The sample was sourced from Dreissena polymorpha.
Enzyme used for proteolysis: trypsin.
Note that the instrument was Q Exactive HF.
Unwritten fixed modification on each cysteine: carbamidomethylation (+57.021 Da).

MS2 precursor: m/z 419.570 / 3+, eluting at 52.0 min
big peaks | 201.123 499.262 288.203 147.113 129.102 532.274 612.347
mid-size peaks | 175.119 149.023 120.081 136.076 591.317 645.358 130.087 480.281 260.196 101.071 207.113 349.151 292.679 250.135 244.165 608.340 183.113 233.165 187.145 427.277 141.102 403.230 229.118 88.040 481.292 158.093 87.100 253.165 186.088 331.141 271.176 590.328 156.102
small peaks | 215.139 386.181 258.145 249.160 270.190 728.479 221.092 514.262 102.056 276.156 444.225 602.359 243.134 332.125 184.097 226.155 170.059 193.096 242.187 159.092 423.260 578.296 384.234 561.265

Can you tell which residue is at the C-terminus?
Arginine, symbol R.

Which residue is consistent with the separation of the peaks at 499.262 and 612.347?
That is a gap of 113.085, so it matches leucine or isoleucine (L/I) (residue mass 113.084).

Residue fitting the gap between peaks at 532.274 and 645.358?
Spacing 113.084 -> leucine or isoleucine (L/I), residue mass 113.084.

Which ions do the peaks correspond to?
175.119: y1 +R, 288.203: y2 +L, 403.230: y3 +D, 532.274: y4 +E, 645.358: y5 +I, 270.190: b2 +IR, 384.234: b3 +N, 499.262: b4 +D, 250.135: b4^2, 612.347: b5 +I, 158.093: y1-NH3, 271.176: y2-NH3, 514.262: y4-H2O, 253.165: b2-NH3, 386.181: internal RND, 88.040: Imm-D, 102.056: Imm-E

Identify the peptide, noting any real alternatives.
  IRNDIIEDLR - good
  IRNDLIEDLR - speculative
Mass alone cannot separate the I and L versions.